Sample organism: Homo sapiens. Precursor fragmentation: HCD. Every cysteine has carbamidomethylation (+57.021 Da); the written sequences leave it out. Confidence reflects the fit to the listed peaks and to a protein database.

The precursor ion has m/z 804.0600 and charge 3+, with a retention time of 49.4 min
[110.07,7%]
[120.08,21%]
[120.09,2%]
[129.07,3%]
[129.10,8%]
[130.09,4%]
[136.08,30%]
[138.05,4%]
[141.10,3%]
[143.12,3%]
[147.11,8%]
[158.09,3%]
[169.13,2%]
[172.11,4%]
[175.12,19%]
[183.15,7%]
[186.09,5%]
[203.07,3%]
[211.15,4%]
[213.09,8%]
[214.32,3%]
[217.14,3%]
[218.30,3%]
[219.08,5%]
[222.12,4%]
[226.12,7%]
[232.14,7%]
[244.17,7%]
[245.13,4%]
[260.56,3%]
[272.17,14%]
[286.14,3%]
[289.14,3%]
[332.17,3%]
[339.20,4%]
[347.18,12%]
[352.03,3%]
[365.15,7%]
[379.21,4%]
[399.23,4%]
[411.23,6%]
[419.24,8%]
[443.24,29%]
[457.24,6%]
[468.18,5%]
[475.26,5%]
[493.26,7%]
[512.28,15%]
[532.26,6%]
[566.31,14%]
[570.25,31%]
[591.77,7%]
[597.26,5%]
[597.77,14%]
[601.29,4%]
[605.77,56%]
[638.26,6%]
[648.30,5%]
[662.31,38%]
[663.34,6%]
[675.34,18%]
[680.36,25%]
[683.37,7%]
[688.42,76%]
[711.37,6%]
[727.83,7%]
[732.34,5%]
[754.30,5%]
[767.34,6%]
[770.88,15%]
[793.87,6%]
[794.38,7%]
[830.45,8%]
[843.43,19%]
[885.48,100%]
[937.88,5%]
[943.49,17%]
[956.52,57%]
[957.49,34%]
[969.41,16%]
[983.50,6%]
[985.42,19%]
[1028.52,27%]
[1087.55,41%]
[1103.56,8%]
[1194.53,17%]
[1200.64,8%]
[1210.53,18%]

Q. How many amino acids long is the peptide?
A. It has 22 residues.

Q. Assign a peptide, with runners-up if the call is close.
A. AM(+15.99)GLEHSQDPGALMAPIYTYTK
P(correct): 99%
Not ruled out: none found

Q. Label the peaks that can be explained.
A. 110.07 is immonium H | 129.07 is internal-GA | 129.10 is y(1)-H2O | 130.09 is y(1)-NH3 | 136.08 is immonium Y | 147.11 is y(1) | 183.15 is internal-PI-CO | 211.15 is internal-PI | 213.09 is internal-DP | 217.14 is internal-LM-CO | 219.08 is b(2) | 226.12 is internal-PGA | 245.13 is internal-LM | 339.20 is internal-PGAL | 411.23 is y(3) | 443.24 is y(7)^2 | 468.18 is internal-HSQD | 475.26 is internal-PIYT | 512.28 is y(4) | 570.25 is b(11)^2 | 597.26 is b(12)-NH3^2 | 605.77 is b(12)^2 | 662.31 is b(13)^2 | 675.34 is y(5) | 727.83 is b(14)^2 | 885.48 is y(7) | 956.52 is y(8) | 985.42 is b(9) | 1087.55 is y(9) | 1200.64 is y(10) | 1210.53 is b(12)